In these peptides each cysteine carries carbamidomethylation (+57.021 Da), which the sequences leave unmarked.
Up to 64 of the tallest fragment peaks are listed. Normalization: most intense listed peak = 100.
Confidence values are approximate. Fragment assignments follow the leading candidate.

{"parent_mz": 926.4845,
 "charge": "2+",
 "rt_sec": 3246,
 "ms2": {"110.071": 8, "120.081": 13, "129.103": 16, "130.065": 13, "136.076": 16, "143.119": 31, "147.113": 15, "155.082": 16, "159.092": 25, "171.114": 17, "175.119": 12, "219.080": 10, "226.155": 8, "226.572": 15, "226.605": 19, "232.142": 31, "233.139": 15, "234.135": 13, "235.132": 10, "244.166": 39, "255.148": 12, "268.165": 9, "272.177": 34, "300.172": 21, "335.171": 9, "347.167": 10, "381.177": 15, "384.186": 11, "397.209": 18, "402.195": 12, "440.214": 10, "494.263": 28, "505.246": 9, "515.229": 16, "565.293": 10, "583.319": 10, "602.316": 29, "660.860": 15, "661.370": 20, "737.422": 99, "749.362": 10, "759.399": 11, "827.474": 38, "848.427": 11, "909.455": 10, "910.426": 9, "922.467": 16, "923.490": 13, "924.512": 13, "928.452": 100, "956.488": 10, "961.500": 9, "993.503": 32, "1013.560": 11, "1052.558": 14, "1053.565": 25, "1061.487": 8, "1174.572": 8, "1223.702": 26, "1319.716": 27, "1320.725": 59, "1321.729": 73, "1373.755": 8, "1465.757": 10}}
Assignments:
y1 +K: 147.113
y2 +P: 244.166
y7: 737.422
y10 +ESV: 1052.558
y11++ +I: 583.319
y13 +PG: 1319.716
b2 +GL: 171.114
y1-H2O: 129.103
y2-H2O: 226.155
b6-H2O: 515.229
a2: 143.119
PGI internal: 268.165
PGPE internal: 381.177
PGIE internal: 397.209
PGPEL internal: 494.263
Best match: GLMSGSPGIESVPGPELPK
Match confidence: 0.90
PTMs: none | Elemental formula: C81H134N20O27S | Calculated mass: 1850.9448 Da | Mass error: +5.2 ppm | Backbone bonds with an ion: 7 of 18 | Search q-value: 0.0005 | Order not shown by the fragments: G1-L2, M3-S6, P7-G8, E10-V12, P13-L17

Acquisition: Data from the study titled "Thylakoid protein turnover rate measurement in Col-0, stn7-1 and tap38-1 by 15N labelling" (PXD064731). Source species: Arabidopsis thaliana. The sample: strain: Col-0; genotype: wild type; treatment: 15N metabolic labelling. The digestion used trypsin. Mass spectrometer: Orbitrap Exploris 240. Fragmentation method: HCD.